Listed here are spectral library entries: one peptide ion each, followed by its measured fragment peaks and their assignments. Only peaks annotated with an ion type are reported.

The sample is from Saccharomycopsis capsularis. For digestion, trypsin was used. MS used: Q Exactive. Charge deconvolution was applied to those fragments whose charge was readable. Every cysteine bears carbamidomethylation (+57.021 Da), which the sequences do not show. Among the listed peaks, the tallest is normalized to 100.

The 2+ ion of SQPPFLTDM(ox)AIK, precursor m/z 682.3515
120.081 17 Imm-F
129.102 22 y1-18
130.086 9 y1-17
147.112 25 y1
199.072 6 b2-17
216.097 34 b2
260.197 5 y2
342.182 4 internal-PPF
455.263 3 internal-PPFL
593.291 3 y5
630.340 3 y6-64
671.336 11 internal-PPFLTD
694.345 6 y6
807.423 5 y7
1051.548 25 y9
1084.598 53 y10-64
1148.596 100 y10
Confidence: 99%

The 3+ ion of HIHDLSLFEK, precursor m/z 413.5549
102.055 5 Imm-E
110.071 27 Imm-H
120.081 100 Imm-F
129.102 19 y1-18
130.086 18 y1-17
147.113 17 y1
173.128 6 internal-LS-28
194.608 13 b3^2+
201.123 10 internal-LS
223.155 7 a2
229.117 2 internal-DL
249.124 4 internal-FE-28
251.150 8 b2
253.093 5 internal-HD
258.144 10 y2-18
276.155 6 y2
277.118 4 internal-FE
308.664 3 b5^2+
366.176 3 internal-IHD
370.197 14 b3-18
423.222 10 y3
503.234 36 b4
536.306 2 y4
623.333 5 y5
685.341 11 b6-18
703.347 2 b6
Confidence: 99%

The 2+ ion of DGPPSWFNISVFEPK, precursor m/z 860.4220
120.080 18 Imm-F
127.086 8 internal-GP-28
129.102 21 y1-18
130.086 8 y1-17
147.112 18 y1
155.081 11 internal-GP
159.091 9 Imm-W
173.055 3 b2
201.122 6 internal-IS
226.154 19 y2-18
228.133 6 internal-NI
244.164 100 y2
252.096 15 b3-18
262.118 6 internal-FN
264.133 9 internal-PPS-18
270.107 24 b3
274.116 3 internal-SW
282.142 5 internal-PPS
349.147 6 b4-18
355.196 30 y3-18
367.154 4 b4
373.204 5 y3
436.181 7 b5-18
520.276 10 y4
706.376 21 y6
725.872 4 y12^2+
933.489 13 y8
1266.626 4 y10
1353.655 8 y11
1547.774 54 y13
Confidence: 99%